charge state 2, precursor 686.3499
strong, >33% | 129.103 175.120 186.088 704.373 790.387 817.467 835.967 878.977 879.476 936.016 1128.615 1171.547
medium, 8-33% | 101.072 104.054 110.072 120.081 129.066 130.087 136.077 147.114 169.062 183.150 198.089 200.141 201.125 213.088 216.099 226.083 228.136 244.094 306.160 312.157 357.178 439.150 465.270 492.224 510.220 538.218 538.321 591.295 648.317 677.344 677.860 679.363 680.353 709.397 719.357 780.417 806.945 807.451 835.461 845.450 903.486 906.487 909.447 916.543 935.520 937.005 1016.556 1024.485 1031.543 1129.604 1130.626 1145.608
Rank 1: QDPDVILVGEMR (highly likely, 90%)
Mods: none | Chemical formula: C58H98N16O20S | Calculated monoisotopic mass: 1370.6864 Da | Precursor mass error: -0.8 ppm | Matched intensity: 29% | Bonds covered: 9 of 11 | Source protein: Twitching mobility protein (DEACI_1537, A0A8S0WP09) | Observed mass: 1370.685 Da | Stretches of unproven order: Q1-D2, G9-E10
Annotated peaks:
- 101.072: a1
- 104.054: imm(M)
- 175.120: y1
- 216.099: a2
- 226.083: b2-H2O
- 244.094: b2
- 306.160: y2
- 312.157: int PDV
- 439.150: b4-NH3
- 492.224: y4
- 538.218: b5-NH3
- 591.295: y5
- 677.344: p-H2O^2
- 704.373: y6
- 817.467: y7
- 916.543: y8
- 1031.543: y9
- 1128.615: y10

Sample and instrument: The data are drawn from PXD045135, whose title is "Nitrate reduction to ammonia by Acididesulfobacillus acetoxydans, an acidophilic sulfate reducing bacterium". Sample: Acididesulfobacillus acetoxydans. Conditions of this sample: strain: DSM 29876; material: cells; medium: anoxic basal medium with glycerol and yeast extract; time: mid-exponential phase; treatment: nitrate as electron acceptor (20 mM nitrate). Digestion: trypsin. Instrument used: Orbitrap Exploris 480. Fragmentation used: HCD.